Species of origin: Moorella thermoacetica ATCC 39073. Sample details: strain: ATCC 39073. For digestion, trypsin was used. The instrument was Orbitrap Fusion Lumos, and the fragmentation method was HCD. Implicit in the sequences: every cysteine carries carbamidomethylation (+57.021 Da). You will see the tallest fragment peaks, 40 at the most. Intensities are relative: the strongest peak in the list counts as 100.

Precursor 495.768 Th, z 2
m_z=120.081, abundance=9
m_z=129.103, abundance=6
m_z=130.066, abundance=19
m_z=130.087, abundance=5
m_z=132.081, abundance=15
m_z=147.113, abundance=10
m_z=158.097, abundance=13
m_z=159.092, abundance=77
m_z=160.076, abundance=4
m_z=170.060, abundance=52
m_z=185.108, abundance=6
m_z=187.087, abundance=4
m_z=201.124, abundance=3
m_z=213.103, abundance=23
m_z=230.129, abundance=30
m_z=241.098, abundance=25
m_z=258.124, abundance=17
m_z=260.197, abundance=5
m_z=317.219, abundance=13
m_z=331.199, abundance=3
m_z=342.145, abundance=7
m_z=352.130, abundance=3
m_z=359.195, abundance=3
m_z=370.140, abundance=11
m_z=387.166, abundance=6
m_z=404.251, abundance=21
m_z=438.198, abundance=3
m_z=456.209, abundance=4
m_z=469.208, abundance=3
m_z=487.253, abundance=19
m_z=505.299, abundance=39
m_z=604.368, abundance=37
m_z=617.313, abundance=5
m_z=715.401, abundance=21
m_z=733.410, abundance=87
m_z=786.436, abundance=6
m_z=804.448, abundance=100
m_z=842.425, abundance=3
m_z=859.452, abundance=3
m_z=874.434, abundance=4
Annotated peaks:
129.103  y1-H2O
130.087  y1-NH3
147.113  y1
159.092  imm. W
201.124  internal VT
230.129  a2
258.124  b2
260.197  y2
317.219  y3
359.195  internal TSGL
387.166  b3
404.251  y4
487.253  precursor-NH3 2+
505.299  y5
604.368  y6
715.401  y7-H2O
733.410  y7
786.436  y8-H2O
804.448  y8
Top hit: WAEVTSGLK
Certainty: 0.99
PTMs: none; Chemical formula: C45H71N11O14; Intensity explained: 70%; Backbone bonds with an ion: 8 of 8; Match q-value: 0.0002; Measured neutral mass: 989.521 Da; Peptide ends: one end was not made by the enzyme; Order not fixed by the main ion series: none